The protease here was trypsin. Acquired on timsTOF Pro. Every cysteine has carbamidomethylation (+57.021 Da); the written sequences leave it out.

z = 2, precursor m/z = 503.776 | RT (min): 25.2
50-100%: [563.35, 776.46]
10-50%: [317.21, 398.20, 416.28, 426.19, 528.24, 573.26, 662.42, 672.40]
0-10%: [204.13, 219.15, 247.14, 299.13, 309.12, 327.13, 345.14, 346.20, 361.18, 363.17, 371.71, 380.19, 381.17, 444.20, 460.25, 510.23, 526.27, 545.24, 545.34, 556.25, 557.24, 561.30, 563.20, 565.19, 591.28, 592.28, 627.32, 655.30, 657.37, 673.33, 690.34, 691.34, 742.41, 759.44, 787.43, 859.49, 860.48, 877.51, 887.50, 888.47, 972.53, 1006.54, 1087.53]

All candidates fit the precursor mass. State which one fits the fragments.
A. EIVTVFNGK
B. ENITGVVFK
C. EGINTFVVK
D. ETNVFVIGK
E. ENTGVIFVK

D: ETNVFVIGK. Totals of matched b and y ions: 1 for A, 1 for B, 1 for C, 10 for D and 3 for E.

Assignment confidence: 99%
Fragment ions: 219.15 = int(VF-CO); 247.14 = int(VF); 317.21 = y3; 327.13 = b3-H2O; 345.14 = b3; 361.18 = int(NVF); 416.28 = y4; 426.19 = b4-H2O; 444.20 = b4; 460.25 = int(NVFV); 563.35 = y5; 573.26 = b5-H2O; 591.28 = b5; 662.42 = y6; 690.34 = b6; 759.44 = y7-NH3; 776.46 = y7; 859.49 = y8-H2O; 860.48 = y8-NH3; 877.51 = y8; 1006.54 = precursor